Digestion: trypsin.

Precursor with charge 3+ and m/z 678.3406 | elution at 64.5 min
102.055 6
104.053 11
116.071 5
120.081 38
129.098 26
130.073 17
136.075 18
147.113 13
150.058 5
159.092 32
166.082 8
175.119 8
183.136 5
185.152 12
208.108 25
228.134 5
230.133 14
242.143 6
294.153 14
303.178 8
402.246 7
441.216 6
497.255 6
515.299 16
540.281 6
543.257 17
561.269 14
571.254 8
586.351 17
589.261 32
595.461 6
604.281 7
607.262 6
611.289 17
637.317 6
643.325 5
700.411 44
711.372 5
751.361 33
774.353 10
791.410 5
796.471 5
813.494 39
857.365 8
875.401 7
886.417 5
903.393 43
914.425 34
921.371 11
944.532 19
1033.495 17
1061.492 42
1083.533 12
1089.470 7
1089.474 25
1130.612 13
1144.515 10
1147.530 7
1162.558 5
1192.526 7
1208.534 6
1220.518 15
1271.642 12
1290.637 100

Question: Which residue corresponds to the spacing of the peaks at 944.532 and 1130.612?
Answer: A difference of 186.080 is observed; it matches tryptophan (W), residue mass 186.079.

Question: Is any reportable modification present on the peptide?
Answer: Modifications to report: none.

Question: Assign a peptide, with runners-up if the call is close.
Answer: DRNPQYEWMLNALNLR (confidence 99%)

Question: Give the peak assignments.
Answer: 102.055: immonium E, 104.053: immonium M, 136.075: immonium Y, 159.092: immonium W, 175.119: y1, 402.246: y3, 611.289: b5, 700.411: y6, 774.353: b6, 796.471: y7-NH3, 813.494: y7, 875.401: a7, 903.393: b7, 944.532: y8, 1089.474: b8, 1130.612: y9, 1192.526: a9, 1220.518: b9

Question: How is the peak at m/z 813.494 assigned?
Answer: Ion: y7. m/z: 813.494. Corresponds to the last 7 residues (LNALNLR), charge 1+.

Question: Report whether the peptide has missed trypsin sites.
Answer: Uncut after R2; total 1.